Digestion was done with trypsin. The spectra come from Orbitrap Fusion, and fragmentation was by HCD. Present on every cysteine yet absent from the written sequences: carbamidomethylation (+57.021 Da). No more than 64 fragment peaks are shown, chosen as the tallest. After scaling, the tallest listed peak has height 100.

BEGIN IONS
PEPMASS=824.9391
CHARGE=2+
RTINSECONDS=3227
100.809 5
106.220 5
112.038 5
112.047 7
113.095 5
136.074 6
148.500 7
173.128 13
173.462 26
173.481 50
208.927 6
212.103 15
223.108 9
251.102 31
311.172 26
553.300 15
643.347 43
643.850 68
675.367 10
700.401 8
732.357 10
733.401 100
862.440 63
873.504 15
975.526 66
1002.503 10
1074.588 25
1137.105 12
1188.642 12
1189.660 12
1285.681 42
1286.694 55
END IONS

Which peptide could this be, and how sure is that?
SYIPNVIEPSFGLGR
Est. probability: 0.99

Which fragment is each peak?
m/z 136.074: imm Y
m/z 212.103: int PN
m/z 223.108: a2
m/z 251.102: b2
m/z 311.172: int PNV
m/z 553.300: int PNVIE
m/z 643.347: y12^2
m/z 733.401: y7
m/z 862.440: y8
m/z 975.526: y9
m/z 1074.588: y10
m/z 1188.642: y11
m/z 1285.681: y12
m/z 1286.694: y12 iso1